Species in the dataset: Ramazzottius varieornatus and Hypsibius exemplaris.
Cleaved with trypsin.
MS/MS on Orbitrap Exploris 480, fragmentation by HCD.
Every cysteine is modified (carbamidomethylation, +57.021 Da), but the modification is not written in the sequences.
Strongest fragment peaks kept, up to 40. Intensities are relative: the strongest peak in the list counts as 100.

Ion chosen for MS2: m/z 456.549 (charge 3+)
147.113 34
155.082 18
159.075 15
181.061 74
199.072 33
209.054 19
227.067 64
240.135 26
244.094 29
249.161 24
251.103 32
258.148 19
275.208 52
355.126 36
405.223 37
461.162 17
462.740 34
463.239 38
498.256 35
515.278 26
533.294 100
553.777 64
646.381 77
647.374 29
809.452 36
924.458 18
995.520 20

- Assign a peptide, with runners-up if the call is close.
  EDQADYLEEKK [almost certain]

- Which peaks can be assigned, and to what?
  147.113 y1+; 275.208 y2+; 533.294 y4+; 646.381 y5+; 809.452 y6+; 405.223 y6++; 924.458 y7+; 462.740 y7++; 995.520 y8+; 498.256 y8++; 515.278 y4-H2O+; 258.148 y4-H2O++; 553.777 y9-NH3++; 227.067 b2-H2O+; 355.126 b3-H2O+; 244.094 int. DQ; 463.239 y7++ iso1

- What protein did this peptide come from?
  Heat shock protein HSP 90-alpha (BV898_05798, A0A1W0WYF6, Hypsibius exemplaris), residues 187 to 197.

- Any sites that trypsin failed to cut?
  Missed cleavage count: 1; located after K10.

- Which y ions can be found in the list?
  y1, y2, y4, y5, y6, y7 and y8.